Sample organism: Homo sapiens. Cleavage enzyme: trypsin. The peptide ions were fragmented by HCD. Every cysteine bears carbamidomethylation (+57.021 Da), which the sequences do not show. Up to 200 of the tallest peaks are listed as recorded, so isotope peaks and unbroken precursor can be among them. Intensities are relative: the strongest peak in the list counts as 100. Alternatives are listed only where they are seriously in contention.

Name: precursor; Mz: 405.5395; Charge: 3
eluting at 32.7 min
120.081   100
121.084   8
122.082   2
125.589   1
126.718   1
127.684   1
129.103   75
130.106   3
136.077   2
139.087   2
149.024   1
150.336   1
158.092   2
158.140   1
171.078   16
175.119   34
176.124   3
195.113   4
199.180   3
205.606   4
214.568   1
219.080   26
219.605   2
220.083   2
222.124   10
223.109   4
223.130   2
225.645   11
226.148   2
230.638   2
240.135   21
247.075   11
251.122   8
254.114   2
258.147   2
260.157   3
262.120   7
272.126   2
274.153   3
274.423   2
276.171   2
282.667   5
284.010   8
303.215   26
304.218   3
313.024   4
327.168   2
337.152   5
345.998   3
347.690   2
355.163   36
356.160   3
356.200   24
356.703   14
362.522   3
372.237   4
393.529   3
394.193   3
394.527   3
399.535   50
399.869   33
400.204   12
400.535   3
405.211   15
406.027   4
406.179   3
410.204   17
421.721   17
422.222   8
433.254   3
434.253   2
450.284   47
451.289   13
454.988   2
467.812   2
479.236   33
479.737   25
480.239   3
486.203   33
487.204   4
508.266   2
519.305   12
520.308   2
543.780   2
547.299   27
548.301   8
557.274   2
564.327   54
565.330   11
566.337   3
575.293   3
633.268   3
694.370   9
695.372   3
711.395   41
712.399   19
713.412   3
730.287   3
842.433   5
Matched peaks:
m/z 175.12: y1 +R
m/z 303.22: y2 +K
m/z 450.28: y3 +F
m/z 225.65: y3^2
m/z 564.33: y4 +N
m/z 282.67: y4^2
m/z 711.40: y5 +F
m/z 356.20: y5^2
m/z 842.43: y6 +M
m/z 421.72: y6^2
m/z 479.24: y7^2 +D
m/z 362.52: y8^3 +K
m/z 258.15: b2 +EK
m/z 158.09: y1-NH3
m/z 433.25: y3-NH3
m/z 547.30: y4-NH3
m/z 274.15: y4-NH3^2
m/z 694.37: y5-NH3
m/z 347.69: y5-NH3^2
m/z 240.14: b2-H2O
m/z 355.16: b3-H2O
m/z 486.20: b4-H2O
m/z 633.27: b5-H2O
m/z 399.54: parent-H2O^3
m/z 219.08: internal DM-CO
m/z 247.08: internal DM
m/z 262.12: internal FN
m/z 276.17: internal FK
m/z 120.08: imm F
m/z 121.08: imm F 13C
m/z 176.12: y1 13C
m/z 220.08: internal DM-CO 13C
m/z 226.15: y3^2 13C
m/z 304.22: y2 13C
m/z 356.70: y5^2 13C
m/z 399.87: parent-H2O^3 13C
m/z 400.20: parent-H2O^3 13C2
m/z 400.54: parent-H2O^3 13C3
m/z 422.22: y6^2 13C
m/z 451.29: y3 13C
m/z 479.74: y7^2 13C
m/z 480.24: y7^2 13C2
m/z 487.20: b4-H2O 13C
m/z 548.30: y4-NH3 13C
m/z 565.33: y4 13C
m/z 566.34: y4 13C2
m/z 695.37: y5-NH3 13C
m/z 712.40: y5 13C
Possible peptides: {"EKDMFNFKR": "firm"}
Chemical formula: C54H83N15O15S
Calculated mass: 1213.5914 Da
Mass error: +4.4 ppm
Cleavages seen: 8 of 8
Source protein: E3 ubiquitin-protein ligase BRE1A (RNF20, Q5VTR2)
Protein positions: 873-881
Organism: Homo sapiens
Measured neutral mass: 1213.597 Da
Order not shown by the fragments: none